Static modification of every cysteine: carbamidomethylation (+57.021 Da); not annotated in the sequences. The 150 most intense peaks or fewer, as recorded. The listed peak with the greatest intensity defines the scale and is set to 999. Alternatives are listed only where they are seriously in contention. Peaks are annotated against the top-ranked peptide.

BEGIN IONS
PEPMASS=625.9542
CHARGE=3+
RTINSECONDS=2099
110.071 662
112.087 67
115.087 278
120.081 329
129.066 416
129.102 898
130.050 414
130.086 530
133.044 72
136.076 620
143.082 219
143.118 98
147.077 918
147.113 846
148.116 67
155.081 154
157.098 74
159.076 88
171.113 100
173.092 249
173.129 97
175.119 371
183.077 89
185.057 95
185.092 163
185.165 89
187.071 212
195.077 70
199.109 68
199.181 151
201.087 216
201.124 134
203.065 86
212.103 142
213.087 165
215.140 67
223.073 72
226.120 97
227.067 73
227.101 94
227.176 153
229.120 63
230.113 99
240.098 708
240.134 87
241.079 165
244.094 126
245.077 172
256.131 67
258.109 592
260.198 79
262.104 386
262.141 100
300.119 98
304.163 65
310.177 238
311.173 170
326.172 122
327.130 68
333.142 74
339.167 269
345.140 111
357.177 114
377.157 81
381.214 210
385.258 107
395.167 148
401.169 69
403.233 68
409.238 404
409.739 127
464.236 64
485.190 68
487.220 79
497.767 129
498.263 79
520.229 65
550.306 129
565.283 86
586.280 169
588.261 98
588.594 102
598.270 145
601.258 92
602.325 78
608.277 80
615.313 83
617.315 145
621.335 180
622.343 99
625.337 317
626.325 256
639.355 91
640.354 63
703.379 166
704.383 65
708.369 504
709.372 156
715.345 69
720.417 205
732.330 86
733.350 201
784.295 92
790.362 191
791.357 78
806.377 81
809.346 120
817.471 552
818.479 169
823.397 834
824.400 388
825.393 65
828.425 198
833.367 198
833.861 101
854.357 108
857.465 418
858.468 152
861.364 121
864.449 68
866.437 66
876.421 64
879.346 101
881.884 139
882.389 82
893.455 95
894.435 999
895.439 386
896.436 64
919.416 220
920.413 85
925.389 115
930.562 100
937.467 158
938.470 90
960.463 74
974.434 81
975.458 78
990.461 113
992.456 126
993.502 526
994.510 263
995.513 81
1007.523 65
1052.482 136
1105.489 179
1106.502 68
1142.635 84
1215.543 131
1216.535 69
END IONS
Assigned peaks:
y1-H2O: 129.102
y1: 147.113
Imm-Y: 136.076
y1-NH3: 130.086
Imm-F: 120.081
y3-H2O++: 173.092
y14++: 833.367
y8: 937.467
y15++: 881.884
y9: 1052.482
y10: 1215.543
y7: 809.346
y15+++ isotope: 588.594
y2: 262.141
y15+++: 588.261
y8 isotope: 938.470
y12++: 732.330
y5: 565.283
y15++ isotope: 882.389
b7-H2O: 806.377
y10++: 608.277
y1 isotope: 148.116
y4: 464.236
Peptide: IPSDTFYDKEDTTTDK
Assignment confidence: 0.99
Calculated mass: 1874.8422 Da
Bonds covered: 11 of 15
Taxon: Oryctolagus cuniculus
Measured neutral mass: 1874.841 Da
Stretches of unproven order: S3-D4, T5-F6, E10-D11

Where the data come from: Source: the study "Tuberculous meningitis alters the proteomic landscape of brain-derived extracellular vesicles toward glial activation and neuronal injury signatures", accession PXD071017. Biological source: Oryctolagus cuniculus. The sample was digested using trypsin. Acquisition instrument: Orbitrap Exploris 240.